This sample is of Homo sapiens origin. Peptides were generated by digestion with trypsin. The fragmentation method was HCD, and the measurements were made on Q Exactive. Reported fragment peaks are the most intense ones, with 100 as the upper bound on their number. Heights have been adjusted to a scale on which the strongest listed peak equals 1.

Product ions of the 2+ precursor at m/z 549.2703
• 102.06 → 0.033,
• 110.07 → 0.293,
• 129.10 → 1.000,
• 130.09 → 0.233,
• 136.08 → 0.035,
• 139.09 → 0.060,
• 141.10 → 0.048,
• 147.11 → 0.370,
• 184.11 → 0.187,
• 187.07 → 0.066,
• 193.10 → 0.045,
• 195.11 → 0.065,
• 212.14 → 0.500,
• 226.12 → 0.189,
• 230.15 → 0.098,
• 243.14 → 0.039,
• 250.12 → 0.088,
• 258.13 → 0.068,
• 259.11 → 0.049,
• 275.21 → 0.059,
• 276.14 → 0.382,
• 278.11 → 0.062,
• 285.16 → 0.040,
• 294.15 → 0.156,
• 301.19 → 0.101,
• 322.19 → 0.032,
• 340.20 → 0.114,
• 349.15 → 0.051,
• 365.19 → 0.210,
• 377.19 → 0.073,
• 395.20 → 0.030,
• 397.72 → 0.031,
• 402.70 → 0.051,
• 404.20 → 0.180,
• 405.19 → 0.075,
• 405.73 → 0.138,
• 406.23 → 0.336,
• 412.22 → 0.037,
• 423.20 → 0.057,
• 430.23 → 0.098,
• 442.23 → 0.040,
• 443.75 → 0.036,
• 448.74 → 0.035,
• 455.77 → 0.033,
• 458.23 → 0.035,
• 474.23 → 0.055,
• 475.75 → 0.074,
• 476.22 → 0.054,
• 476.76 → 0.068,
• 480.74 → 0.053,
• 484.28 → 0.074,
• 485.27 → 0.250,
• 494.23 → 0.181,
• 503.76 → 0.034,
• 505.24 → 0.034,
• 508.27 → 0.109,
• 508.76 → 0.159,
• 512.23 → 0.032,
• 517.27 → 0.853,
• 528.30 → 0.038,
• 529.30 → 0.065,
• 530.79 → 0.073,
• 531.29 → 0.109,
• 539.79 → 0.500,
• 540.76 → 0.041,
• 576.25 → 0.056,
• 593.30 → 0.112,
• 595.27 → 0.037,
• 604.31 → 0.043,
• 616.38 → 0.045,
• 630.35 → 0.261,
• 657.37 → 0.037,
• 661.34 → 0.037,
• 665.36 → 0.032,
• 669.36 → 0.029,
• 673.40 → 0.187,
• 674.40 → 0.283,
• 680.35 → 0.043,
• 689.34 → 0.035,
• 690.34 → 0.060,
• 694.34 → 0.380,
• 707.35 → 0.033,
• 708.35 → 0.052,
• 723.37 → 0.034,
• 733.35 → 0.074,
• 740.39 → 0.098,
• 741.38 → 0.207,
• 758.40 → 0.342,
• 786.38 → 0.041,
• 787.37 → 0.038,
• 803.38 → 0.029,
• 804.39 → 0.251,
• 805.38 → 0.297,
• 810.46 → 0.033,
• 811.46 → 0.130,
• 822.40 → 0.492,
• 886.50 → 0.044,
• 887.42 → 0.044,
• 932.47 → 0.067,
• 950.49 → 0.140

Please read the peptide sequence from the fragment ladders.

The precursor, m/z 549.2703 with charge state 2+, has neutral mass 1096.526 Da.

Start at 19.018 (water plus a proton) and follow the y series from the C-terminus:
y1 147.11: +128.09 = K
y2 294.15: +147.04 = M(+15.99)
y3 365.19: +71.04 = A
y4 494.23: +129.04 = E
y5 593.30: +99.07 = V
y6 694.34: +101.04 = T
y7 822.40: +128.06 = Q
y8 950.49: +128.09 = K
Spacing between the final y ion and MH+: 147.04 = M(+15.99)

Start at 1.007 (a proton) and follow the b series from the N-terminus:
b2 276.14: +275.13 = a gap, perhaps F + Q, or K + M(+15.99)
b3 404.20: +128.06 = Q
b4 505.24: +101.04 = T
b5 604.31: +99.07 = V
b6 733.35: +129.04 = E
b7 804.39: +71.04 = A
From the last b ion up to MH+ less water: 275.13 = a gap, perhaps F + Q, or K + M(+15.99)

M(+15.99)KQTVEAM(+15.99)K is the matched peptide, and its calculated mass is 1096.526 Da.

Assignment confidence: high, 99%
Annotated peaks: 102.06 [E immonium] | 129.10 [y(1)-H2O] | 130.09 [y(1)-NH3] | 147.11 [y(1)] | 212.14 [b(2)-CH4SO] | 230.15 [y(2)-CH4SO] | 258.13 [b(2)-H2O] | 259.11 [b(2)-NH3] | 276.14 [b(2)] | 294.15 [y(2)] | 301.19 [y(3)-CH4SO] | 340.20 [b(3)-CH4SO] | 365.19 [y(3)] | 402.70 [b(7)++] | 404.20 [b(3)] | 430.23 [y(4)-CH4SO] | 443.75 [y(8)-CH4SO++] | 458.23 [int(QTVE)] | 475.75 [y(8)++] | 476.22 [b(8)++] | 494.23 [y(4)] | 505.24 [b(4)] | 517.27 [precursor-CH4SO++] | 529.30 [y(5)-CH4SO] | 540.76 [precursor-NH3++] | 593.30 [y(5)] | 604.31 [b(5)] | 630.35 [y(6)-CH4SO] | 669.36 [b(6)-CH4SO] | 694.34 [y(6)] | 733.35 [b(6)] | 740.39 [b(7)-CH4SO] | 758.40 [y(7)-CH4SO] | 786.38 [b(7)-H2O] | 787.37 [b(7)-NH3] | 804.39 [b(7)] | 805.38 [y(7)-NH3] | 822.40 [y(7)] | 886.50 [y(8)-CH4SO] | 887.42 [b(8)-CH4SO] | 950.49 [y(8)]